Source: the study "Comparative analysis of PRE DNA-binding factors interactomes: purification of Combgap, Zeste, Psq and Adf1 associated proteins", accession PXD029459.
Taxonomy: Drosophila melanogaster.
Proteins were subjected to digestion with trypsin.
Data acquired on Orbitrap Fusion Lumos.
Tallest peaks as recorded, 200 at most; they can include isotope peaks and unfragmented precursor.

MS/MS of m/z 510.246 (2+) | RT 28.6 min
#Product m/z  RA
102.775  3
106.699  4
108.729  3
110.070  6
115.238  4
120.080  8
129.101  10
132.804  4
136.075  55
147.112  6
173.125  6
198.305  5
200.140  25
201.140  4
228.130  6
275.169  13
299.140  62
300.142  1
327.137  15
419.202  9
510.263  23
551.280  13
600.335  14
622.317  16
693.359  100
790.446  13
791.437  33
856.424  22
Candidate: YYAAFEQK, probability 99%
Elemental formula: C49H66N10O14
Monoisotopic mass: 1018.4760 Da
Matched intensity: 66%
Backbone bonds with an ion: 6 of 7
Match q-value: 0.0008
Order taken from the database: F5-E6
Ions assigned: 693.359: y6, 299.140: a2, 136.075: Imm-Y, 856.424: y7, 622.317: y5, 327.137: b2, 275.169: y2, 551.280: y4, 129.101: y1-H2O, 120.080: Imm-F, 147.112: y1, 300.142: a2 iso1